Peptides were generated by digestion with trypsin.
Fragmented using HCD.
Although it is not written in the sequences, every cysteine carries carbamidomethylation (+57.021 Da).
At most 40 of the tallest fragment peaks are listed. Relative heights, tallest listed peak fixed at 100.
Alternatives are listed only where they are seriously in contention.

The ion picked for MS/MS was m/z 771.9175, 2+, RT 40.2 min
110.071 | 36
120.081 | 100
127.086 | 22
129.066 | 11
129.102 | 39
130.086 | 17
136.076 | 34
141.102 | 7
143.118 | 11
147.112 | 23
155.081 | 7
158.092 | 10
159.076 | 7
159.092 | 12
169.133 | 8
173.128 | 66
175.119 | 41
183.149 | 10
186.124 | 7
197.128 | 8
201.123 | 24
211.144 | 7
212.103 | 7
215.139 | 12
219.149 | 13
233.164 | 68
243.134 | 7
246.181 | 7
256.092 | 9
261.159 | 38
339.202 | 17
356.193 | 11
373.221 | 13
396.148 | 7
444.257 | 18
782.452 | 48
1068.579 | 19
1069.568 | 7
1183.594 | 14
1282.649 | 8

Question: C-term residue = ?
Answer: R (arginine).

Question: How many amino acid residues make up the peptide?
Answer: Length: 14 residues.

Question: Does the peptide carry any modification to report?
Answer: Nope.

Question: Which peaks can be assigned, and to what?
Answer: 175.119 [y1+ +R], 373.221 [y3+ +PT], 444.257 [y4+ +A], 782.452 [y7+ +PLQ], 1068.579 [y10+ +GTQ], 1183.594 [y11+ +D], 261.159 [b2+ +LF], 158.092 [y1-NH3+], 356.193 [y3-NH3+], 233.164 [a2+], 159.076 [int. GT], 183.149 [int. PL-CO], 211.144 [int. PL], 339.202 [int. QPL], 120.081 [imm. F]

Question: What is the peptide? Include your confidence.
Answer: LFVDGTQPLQAPTR (99%)

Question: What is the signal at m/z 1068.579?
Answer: At m/z 1068.579: y10+, corresponding to the last 10 residues (GTQPLQAPTR), charge 1+.

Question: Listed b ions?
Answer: b2.